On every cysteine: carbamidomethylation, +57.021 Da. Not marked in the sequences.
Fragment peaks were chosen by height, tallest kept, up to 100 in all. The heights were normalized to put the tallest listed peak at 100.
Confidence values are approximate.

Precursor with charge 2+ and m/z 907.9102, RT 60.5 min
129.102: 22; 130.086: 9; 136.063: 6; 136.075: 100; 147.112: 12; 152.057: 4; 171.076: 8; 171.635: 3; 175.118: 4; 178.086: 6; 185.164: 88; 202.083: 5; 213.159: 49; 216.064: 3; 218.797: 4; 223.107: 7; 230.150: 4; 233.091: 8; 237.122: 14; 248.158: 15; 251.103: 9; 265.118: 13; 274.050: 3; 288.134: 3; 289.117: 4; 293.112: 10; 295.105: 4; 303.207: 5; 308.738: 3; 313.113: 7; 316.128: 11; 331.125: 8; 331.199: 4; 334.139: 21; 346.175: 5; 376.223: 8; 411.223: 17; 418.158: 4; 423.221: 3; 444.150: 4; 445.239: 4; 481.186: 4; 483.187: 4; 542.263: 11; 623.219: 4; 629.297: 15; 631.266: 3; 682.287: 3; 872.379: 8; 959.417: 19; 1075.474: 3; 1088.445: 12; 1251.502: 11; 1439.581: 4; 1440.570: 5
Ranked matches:
#1 VIYSTYESNESMYTK (prob. 99%)
Modified residues: none; Precursor error: -1.2 ppm; Intensity explained: 79%; Species: Proteus mirabilis
Matched peaks: 129.102 -> y1-18, 130.086 -> y1-17, 136.075 -> imm Y, 147.112 -> y1, 185.164 -> a2, 202.083 -> internal-SN, 213.159 -> b2, 223.107 -> internal-YS-28, 230.150 -> y2-18, 233.091 -> internal-YS-18, 237.122 -> internal-TY-28, 248.158 -> y2, 251.103 -> internal-YS, 265.118 -> internal-TY, 293.112 -> internal-YE, 313.113 -> internal-ESN-18, 331.125 -> internal-ESN, 376.223 -> b3, 411.223 -> y3, 418.158 -> internal-SNES, 445.239 -> b4-18, 483.187 -> internal-SMYT, 542.263 -> y4, 629.297 -> y5, 872.379 -> y7, 959.417 -> y8, 1088.445 -> y9, 1251.502 -> y10, 1439.581 -> y12

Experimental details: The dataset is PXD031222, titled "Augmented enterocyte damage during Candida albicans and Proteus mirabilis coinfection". Species in the dataset: Candida albicans and Proteus mirabilis HI4320. Sample details: strain: HI4320; medium: KBM cell culture medium; treatment: none (unconditioned medium); time: 5 h. Proteins were proteolysed with trypsin. The data come from Q Exactive HF.